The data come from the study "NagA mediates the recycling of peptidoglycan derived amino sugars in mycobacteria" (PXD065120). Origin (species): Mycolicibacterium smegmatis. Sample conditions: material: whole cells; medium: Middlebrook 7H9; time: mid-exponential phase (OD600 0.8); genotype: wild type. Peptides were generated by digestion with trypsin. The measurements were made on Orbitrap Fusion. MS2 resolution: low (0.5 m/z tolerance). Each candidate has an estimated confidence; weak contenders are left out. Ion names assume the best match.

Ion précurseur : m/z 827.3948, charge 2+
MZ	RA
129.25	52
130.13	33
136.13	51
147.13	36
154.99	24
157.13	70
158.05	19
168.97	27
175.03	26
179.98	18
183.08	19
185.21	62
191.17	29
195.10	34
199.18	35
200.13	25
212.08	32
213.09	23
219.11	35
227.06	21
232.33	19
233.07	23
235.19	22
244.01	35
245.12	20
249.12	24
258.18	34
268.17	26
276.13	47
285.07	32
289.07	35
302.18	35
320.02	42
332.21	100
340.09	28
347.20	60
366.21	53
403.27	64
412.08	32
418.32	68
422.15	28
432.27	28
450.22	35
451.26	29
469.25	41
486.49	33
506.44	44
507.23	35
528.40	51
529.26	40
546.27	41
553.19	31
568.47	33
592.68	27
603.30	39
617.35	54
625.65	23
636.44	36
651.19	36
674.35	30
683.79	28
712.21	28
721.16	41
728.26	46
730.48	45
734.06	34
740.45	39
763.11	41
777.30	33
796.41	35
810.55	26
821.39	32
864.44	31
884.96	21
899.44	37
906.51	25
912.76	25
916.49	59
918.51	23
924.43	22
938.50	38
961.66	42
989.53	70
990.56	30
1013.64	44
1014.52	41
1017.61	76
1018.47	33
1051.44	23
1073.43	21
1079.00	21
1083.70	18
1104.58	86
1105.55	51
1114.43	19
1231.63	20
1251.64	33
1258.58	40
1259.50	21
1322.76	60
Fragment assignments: 147.13 -> y1, 157.13 -> a2, 185.21 -> b2, 276.13 -> y2, 332.21 -> b3, 347.20 -> y3, 403.27 -> b4, 418.32 -> y4, 546.27 -> y5, 617.35 -> y6, 730.48 -> y7, 906.51 -> b9-H2O, 916.49 -> y9, 924.43 -> b9, 1017.61 -> y10, 1018.47 -> y10 isotope, 1104.58 -> y11, 1105.55 -> y11 isotope, 1251.64 -> y12, 1322.76 -> y13
Best match: ALM[Oxidation]AM[Oxidation]STGELAQAAEK 99%
PTMs: oxidation on M3 and oxidation on M5
Precursor error: +0.1 ppm
Share of listed intensity explained: 30%
Protein match: Homoserine dehydrogenase (MSMEG_4957, A0R221)
Taxon: Mycolicibacterium smegmatis
Order not fixed by the main ion series: A1-L2, G8-E9